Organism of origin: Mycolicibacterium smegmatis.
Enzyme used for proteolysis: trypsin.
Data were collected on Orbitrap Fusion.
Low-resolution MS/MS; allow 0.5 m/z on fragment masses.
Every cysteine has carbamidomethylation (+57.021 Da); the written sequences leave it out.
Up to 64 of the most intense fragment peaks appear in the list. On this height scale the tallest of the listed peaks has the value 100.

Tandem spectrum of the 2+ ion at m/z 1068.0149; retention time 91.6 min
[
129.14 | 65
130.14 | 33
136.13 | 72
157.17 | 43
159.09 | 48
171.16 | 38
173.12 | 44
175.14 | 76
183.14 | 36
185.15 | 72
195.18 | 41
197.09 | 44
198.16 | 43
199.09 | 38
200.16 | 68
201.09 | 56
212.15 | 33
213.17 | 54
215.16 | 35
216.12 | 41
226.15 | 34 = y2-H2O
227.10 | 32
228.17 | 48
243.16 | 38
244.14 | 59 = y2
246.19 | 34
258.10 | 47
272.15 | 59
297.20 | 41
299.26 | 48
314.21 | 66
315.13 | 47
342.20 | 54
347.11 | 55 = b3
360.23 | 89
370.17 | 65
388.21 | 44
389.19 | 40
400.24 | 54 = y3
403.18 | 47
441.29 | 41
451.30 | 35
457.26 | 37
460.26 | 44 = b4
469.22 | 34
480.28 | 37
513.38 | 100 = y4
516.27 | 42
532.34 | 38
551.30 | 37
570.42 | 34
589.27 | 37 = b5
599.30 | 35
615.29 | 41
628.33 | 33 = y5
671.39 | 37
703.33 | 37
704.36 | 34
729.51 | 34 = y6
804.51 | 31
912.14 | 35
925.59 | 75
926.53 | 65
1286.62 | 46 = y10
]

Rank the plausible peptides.
ADCLEFIEQNWTDIRPK
Estimated confidence: very high
Runners-up: none

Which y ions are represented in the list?
y2, y3, y4, y5, y6 and y10.

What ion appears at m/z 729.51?
Assignment for m/z 729.51: y6, i.e. the last 6 residues (TDIRPK), charge 1+.

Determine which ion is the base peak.
It is y4 at m/z 513.38: the last 4 residues (IRPK), charge 1+.